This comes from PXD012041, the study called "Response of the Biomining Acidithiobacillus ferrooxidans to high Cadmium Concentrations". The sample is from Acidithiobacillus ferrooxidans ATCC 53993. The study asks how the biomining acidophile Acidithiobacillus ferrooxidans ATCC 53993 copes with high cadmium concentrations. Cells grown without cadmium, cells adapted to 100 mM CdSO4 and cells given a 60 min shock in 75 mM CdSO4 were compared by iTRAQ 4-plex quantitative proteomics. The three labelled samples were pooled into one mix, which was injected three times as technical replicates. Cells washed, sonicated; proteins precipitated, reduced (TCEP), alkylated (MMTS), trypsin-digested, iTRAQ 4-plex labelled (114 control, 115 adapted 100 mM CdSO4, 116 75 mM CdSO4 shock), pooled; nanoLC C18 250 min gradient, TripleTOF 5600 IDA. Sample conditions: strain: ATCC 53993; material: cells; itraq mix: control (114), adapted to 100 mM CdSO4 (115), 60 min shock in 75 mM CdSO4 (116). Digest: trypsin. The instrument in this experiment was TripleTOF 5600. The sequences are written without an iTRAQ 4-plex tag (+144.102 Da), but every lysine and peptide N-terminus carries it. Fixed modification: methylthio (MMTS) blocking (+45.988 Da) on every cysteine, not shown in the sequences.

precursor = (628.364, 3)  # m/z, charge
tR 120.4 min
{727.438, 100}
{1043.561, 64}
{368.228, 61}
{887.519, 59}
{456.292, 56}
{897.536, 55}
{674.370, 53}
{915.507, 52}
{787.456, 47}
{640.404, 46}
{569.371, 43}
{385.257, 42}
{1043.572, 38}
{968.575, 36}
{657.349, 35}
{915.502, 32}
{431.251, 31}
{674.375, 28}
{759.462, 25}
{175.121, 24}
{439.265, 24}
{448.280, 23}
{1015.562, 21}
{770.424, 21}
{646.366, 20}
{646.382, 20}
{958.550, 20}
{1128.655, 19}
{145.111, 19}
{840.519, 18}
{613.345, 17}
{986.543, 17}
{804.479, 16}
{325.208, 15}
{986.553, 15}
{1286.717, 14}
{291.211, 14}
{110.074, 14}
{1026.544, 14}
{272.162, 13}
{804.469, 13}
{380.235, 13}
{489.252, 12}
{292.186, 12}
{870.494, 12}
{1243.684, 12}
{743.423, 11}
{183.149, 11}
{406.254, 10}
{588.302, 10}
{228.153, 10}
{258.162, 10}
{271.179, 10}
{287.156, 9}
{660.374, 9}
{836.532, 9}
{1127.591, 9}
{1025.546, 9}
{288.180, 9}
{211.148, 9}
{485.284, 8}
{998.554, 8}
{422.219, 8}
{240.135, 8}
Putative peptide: FRPELQAGLSAIAPLR 0.99
Formula: C83[13C]3H143N24[15N]O22
Monoisotopic mass: 1882.0911 Da
Explained intensity: 63%
Bond coverage: 12 of 15
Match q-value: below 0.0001
Source protein: MBL fold metallo-hydrolase (DN052_04715, A0A2W1K7B3)
Species: Acidithiobacillus ferrooxidans
Measured neutral mass: 1882.070 Da
Ion assignments: y7 727.438 | y3-NH3 368.228 | a6 887.519 | y4 456.292 | y9 897.536 | b6 915.507 | b5 787.456 | y6 640.404 | y5 569.371 | y3 385.257 | b8 1043.572 | y10 968.575 | b4-NH3 657.349 | b2-NH3 431.251 | b4 674.375 | a5 759.462 | y1 175.121 | y4-NH3 439.265 | b2 448.280 | b5-NH3 770.424 | a7 958.550 | y8 840.519 | b10-H2O^2+ 613.345 | b7 986.553 | b8-NH3 1026.544 | b10 1243.684 | y2-NH3 271.179 | b8-H2O 1025.546